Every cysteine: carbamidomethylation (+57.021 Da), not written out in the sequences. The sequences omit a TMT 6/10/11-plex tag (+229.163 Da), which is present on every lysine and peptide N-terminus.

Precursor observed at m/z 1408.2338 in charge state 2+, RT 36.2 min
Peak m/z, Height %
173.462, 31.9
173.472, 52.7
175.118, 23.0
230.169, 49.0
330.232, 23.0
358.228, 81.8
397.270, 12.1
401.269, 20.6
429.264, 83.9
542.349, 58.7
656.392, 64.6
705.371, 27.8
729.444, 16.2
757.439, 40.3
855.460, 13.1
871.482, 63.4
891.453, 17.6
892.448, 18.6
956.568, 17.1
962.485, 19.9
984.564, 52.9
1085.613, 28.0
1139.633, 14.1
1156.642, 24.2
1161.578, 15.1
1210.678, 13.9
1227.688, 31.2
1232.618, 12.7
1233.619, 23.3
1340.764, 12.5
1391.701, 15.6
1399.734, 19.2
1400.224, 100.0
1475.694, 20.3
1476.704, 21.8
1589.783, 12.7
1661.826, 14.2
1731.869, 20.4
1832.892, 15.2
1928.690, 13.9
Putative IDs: {"QALNTNITAAINEAAQAWGVTCLR": "99%"}
Mods: only the fixed ones | Protein: Prohibitin-like protein (CTHT_0041710, G0SAB8) | Organism: Chaetomium thermophilum | Observed mass: 2814.453 Da
Matched peaks:
mz,ion
175.12,y(1)
705.37,y(6)
891.45,y(7)
962.49,y(8)
1161.58,y(10)
1232.62,y(11)
1475.69,y(13)
358.23,b(1)
429.26,b(2)
542.35,b(3)
656.39,b(4)
757.44,b(5)
871.48,b(6)
984.56,b(7)
1085.61,b(8)
1156.64,b(9)
1227.69,b(10)
1340.76,b(11)
1139.63,b(9)-NH3
330.23,a(1)
401.27,a(2)
729.44,a(5)
956.57,a(7)
1399.73,precursor-NH3^2+
230.17,whole tag
1476.70,y(13) isotope

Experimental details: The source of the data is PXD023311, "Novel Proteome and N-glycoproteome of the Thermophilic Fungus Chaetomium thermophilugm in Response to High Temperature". Material from Thermochaetoides thermophila was analysed. The sample: strain: CGMCC 3.17990; material: mycelium; medium: CCM medium; time: 3 days growth; temperature: 30, 50 and 55 °C mixed in one TMT set; fraction: 14. For digestion, trypsin was used. Fragmentation was carried out by HCD, with Q Exactive Plus as the instrument.